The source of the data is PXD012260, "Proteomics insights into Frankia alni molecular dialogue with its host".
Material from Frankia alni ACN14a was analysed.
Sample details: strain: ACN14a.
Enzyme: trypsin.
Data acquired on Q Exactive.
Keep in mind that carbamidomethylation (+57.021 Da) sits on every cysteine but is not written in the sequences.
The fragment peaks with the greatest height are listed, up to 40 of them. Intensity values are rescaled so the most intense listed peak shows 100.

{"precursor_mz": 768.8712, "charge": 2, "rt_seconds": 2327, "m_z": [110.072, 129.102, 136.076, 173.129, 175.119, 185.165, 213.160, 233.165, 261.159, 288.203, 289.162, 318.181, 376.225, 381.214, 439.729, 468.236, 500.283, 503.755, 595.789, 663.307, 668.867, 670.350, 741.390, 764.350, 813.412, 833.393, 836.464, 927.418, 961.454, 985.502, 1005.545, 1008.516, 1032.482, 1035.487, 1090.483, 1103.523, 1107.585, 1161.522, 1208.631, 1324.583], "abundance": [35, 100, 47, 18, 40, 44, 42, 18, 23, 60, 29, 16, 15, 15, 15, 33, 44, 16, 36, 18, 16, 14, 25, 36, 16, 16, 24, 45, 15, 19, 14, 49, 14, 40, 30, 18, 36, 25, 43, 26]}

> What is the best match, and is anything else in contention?
LVYAYYTSATDNR - near certain, 99%

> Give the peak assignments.
y1 (175.12), y2 (289.16), y6 (663.31), y7 (764.35), y8 (927.42), y9 (1090.48), y10 (1161.52), y11 (1324.58), b2 (213.16), b3 (376.23), a2 (185.17), imm(Y) (136.08)
Apparently also in the isolation window: SLKTVGDAVSYIQR/2 at m/z 768.92, with y7 (836.46), y9 (1008.52), y10 (1107.59), y11 (1208.63)